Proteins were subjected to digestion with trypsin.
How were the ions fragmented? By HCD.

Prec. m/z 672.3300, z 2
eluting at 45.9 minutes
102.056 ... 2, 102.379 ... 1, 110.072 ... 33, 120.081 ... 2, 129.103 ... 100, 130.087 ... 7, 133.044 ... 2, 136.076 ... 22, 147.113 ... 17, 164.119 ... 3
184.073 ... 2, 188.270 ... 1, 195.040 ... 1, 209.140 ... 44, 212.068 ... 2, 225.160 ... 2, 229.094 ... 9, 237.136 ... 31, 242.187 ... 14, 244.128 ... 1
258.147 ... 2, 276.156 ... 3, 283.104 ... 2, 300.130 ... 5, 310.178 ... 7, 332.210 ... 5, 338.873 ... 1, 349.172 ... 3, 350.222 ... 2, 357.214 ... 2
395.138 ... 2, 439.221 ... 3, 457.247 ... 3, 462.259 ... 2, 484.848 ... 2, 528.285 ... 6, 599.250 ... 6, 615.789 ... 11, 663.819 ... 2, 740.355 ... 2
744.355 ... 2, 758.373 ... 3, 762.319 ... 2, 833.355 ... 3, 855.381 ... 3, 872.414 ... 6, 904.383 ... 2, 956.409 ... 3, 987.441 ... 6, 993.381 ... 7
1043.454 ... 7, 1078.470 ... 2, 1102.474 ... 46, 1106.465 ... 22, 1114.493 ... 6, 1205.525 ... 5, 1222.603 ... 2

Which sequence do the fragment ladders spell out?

The neutral mass calculated from the precursor m/z 672.3300 and charge 2+ is 1342.645 Da.

The y ladder begins at 19.018 (water plus a proton) and is read from the C-terminus:
y1 147.113: +128.095 = K
y2 310.178: +163.065 = Y
y3 457.247: +147.069 = F
y4 528.285: +71.038 = A
y6 758.373: +230.088 = a gap (could be E + T, in either order)
y7 872.414: +114.041 = N
y8 987.441: +115.027 = D
y9 1102.474: +115.033 = maybe D
MH+ minus the last y ion: 241.18 = a gap (could be K + L/I, in either order)

b-ion series, N-terminus onward, starting at 1.007 (a proton):
b2 242.187: +241.180 = a gap (could be K + L/I, in either order)
b3 357.214: +115.027 = maybe D

Combined: [241.180 Da][115.027 Da]DN[230.088 Da]AFYK. These steps give only the mass of each gap.

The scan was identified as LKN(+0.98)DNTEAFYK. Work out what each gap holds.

The gap of 241.180 is LK, calculated 241.179.
The gap of 115.027 is N(+0.98), calculated 115.027.
The gap of 230.088 is TE, calculated 230.090.
The peptide's calculated mass is 1342.640 Da.

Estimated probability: 0.99
Marked peaks: {"y1+": 147.113, "y2+": 310.178, "y3+": 457.247, "y4+": 528.285, "y6+": 758.373, "y7+": 872.414, "y8+": 987.441, "y9+": 1102.474, "y10++": 615.789, "b2+": 242.187, "b3+": 357.214, "y1-H2O+": 129.103, "y1-NH3+": 130.087, "y6-H2O+": 740.355, "y7-NH3+": 855.381, "b2-NH3+": 225.160, "precursor-NH3++": 663.819, "E immonium": 102.056, "F immonium": 120.081, "Y immonium": 136.076}